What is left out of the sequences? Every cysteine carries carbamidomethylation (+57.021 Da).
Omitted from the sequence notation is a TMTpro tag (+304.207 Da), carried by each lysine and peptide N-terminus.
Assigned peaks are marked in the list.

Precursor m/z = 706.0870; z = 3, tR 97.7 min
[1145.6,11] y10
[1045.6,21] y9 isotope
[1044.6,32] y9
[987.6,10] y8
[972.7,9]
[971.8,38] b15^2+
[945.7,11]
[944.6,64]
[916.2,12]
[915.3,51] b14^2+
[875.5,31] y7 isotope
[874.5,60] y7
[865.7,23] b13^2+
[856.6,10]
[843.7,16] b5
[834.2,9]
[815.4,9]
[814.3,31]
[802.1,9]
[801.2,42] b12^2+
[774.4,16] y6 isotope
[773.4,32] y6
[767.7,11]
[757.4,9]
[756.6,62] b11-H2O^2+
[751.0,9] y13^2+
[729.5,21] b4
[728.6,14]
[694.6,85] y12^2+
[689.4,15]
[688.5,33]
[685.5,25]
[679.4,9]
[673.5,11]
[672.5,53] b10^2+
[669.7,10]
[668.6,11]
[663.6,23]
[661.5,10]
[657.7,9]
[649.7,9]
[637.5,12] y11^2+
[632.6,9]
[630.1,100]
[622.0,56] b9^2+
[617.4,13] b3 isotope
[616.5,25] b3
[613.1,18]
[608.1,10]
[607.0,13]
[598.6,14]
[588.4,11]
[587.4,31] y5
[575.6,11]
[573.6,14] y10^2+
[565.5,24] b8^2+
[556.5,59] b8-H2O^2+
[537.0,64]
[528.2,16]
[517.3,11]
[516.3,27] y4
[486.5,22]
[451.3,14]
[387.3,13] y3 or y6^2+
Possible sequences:
1) VLVLNQTGITWAEVLR 99%
Mods: only the fixed ones
Formula: C91[13C]7H163N23[15N]2O26
Calculated monoisotopic mass: 2115.2377 Da
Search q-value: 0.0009
Order not shown by the fragments: V1-V3

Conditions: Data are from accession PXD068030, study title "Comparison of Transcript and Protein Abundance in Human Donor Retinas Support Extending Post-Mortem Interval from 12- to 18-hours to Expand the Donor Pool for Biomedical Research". The sample is from Homo sapiens. Recorded for this sample: material: retina (macular punch inferior to fovea); mixed in multiplex: post-mortem interval 12 h and 18 h, 7 donors; fraction: high pH fraction 33% acetonitrile. For digestion, trypsin was used. The spectra come from Orbitrap Eclipse, and fragmentation was by CID. The fragment scans are low resolution (about ±0.5 m/z).